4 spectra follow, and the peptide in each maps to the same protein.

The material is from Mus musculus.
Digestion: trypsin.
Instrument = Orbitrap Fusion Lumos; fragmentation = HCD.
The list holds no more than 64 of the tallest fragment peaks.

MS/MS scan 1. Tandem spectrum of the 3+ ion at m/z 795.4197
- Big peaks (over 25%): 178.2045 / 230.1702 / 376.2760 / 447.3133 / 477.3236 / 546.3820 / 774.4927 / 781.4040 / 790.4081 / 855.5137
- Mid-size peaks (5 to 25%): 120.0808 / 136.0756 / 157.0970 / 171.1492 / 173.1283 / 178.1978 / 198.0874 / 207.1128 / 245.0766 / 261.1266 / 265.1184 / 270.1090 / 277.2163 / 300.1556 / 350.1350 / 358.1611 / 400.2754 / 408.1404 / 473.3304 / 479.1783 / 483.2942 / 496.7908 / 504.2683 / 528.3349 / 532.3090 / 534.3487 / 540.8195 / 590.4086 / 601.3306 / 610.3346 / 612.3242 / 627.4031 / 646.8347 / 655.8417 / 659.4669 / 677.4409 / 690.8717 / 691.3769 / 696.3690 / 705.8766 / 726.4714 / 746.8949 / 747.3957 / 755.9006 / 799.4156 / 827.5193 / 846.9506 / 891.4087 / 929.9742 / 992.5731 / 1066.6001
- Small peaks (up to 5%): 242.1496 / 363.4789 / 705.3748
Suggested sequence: SFDELGEIIQSVYEDLVAK(+229.16)
Assignment confidence: 0.99
Explained peaks: 376.2760 (y(1)) | 447.3133 (y(2)) | 546.3820 (y(3)) | 659.4669 (y(4)) | 774.4927 (y(5)) | 1066.6001 (y(7)) | 350.1350 (b(3)) | 479.1783 (b(4)) | 891.4087 (b(8)) | 207.1128 (a(2)) | 300.1556 (int ELG) | 358.1611 (int DEL) | 408.1404 (int YED) | 120.0808 (F immonium) | 136.0756 (Y immonium) | 230.1702 (intact tag)

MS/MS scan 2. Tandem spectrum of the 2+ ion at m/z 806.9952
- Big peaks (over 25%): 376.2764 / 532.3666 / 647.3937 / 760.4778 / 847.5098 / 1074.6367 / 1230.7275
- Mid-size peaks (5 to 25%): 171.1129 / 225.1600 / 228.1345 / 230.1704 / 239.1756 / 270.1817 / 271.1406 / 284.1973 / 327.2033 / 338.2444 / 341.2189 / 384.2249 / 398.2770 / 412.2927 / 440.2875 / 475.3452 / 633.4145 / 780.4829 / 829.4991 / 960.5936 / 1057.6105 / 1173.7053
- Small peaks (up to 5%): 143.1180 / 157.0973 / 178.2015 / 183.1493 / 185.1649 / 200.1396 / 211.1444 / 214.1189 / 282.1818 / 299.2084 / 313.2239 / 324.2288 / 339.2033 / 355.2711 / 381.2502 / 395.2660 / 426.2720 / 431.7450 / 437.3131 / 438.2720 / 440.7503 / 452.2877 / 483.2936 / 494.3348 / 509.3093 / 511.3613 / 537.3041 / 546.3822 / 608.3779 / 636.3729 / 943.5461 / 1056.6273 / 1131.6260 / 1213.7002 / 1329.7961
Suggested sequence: LGLVGVNLSLDGVK(+229.16)
Assignment confidence: 0.99
Explained peaks: 376.2764 (y(1)) | 475.3452 (y(2)) | 532.3666 (y(3)) | 647.3937 (y(4)) | 760.4778 (y(5)) | 847.5098 (y(6)) | 960.5936 (y(7)) | 1074.6367 (y(8)) | 1173.7053 (y(9)) | 1230.7275 (y(10)) | 1329.7961 (y(11)) | 171.1129 (b(2)) | 284.1973 (b(3)) | 440.2875 (b(5)) | 829.4991 (y(6)-H2O) | 1056.6273 (y(8)-H2O) | 1057.6105 (y(8)-NH3) | 1213.7002 (y(10)-NH3) | 636.3729 (b(7)-NH3) | 143.1180 (a(2)) | 412.2927 (a(5)) | 157.0973 (int VG) | 200.1396 (int NL-CO) | 214.1189 (int VN) | 228.1345 (int NL) | 270.1817 (int GLV) | 271.1406 (int GVN) | 327.2033 (int VNL) | 384.2249 (int GVNL) | 230.1704 (intact tag)

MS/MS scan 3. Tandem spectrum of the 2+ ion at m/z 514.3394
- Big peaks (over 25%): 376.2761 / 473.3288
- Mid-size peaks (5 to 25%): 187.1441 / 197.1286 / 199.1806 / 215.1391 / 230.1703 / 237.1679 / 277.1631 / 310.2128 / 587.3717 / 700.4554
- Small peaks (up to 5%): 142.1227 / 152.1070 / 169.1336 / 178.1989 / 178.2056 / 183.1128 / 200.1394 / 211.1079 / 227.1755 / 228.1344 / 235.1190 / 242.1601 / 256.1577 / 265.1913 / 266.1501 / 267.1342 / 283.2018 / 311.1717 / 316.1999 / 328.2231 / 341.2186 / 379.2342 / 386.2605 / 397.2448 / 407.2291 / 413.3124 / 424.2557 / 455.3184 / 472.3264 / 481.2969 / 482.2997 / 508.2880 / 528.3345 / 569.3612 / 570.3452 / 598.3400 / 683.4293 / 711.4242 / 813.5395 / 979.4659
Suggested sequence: LTLLNPK(+229.16)
Assignment confidence: 0.99
Explained peaks: 376.2761 (y(1)) | 473.3288 (y(2)) | 587.3717 (y(3)) | 700.4554 (y(4)) | 813.5395 (y(5)) | 215.1391 (b(2)) | 328.2231 (b(3)) | 455.3184 (y(2)-H2O) | 569.3612 (y(3)-H2O) | 570.3452 (y(3)-NH3) | 683.4293 (y(4)-NH3) | 197.1286 (b(2)-H2O) | 310.2128 (b(3)-H2O) | 187.1441 (a(2)) | 199.1806 (int LL-CO) | 200.1394 (int LN-CO) | 227.1755 (int LL) | 228.1344 (int LN) | 341.2186 (int LLN) | 230.1703 (intact tag)

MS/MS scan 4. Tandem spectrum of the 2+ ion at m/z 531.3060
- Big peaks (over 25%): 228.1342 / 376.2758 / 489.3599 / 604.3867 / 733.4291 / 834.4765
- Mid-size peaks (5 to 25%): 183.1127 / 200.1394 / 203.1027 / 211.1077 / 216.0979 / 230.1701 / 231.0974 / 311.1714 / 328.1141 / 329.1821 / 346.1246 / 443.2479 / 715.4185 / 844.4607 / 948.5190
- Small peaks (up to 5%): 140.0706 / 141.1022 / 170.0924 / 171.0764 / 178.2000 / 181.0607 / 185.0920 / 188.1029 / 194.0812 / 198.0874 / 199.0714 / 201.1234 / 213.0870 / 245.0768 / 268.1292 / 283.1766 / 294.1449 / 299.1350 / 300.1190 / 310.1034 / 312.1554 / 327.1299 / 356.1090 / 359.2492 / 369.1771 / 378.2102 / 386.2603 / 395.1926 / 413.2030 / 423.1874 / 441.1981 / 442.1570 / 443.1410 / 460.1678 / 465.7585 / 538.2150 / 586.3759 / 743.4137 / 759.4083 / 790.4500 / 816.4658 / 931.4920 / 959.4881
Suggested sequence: LNTEDIK(+229.16)
Assignment confidence: 0.99
Explained peaks: 376.2758 (y(1)) | 489.3599 (y(2)) | 604.3867 (y(3)) | 733.4291 (y(4)) | 834.4765 (y(5)) | 948.5190 (y(6)) | 228.1342 (b(2)) | 329.1821 (b(3)) | 359.2492 (y(1)-NH3) | 586.3759 (y(3)-H2O) | 715.4185 (y(4)-H2O) | 816.4658 (y(5)-H2O) | 931.4920 (y(6)-NH3) | 465.7585 (y(6)-H2O(2+)) | 211.1077 (b(2)-NH3) | 311.1714 (b(3)-H2O) | 312.1554 (b(3)-NH3) | 441.1981 (b(4)-NH3) | 200.1394 (a(2)) | 188.1029 (int NT-CO) | 198.0874 (int NT-H2O) | 203.1027 (int TE-CO) | 213.0870 (int TE-H2O) | 216.0979 (int NT) | 231.0974 (int TE) | 245.0768 (int ED) | 328.1141 (int TED-H2O) | 346.1246 (int TED) | 460.1678 (int NTED) | 230.1701 (intact tag)

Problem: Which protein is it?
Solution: ATP-citrate synthase (Acly, Q91V92).

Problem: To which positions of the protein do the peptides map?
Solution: LGLVGVNLSLDGVK (69-82), LNTEDIK (160-166), LTLLNPK (266-272), SFDELGEIIQSVYEDLVAK (779-797).

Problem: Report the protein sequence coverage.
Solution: The sequence coverage is 47 of 1091 residues, equal to 4%.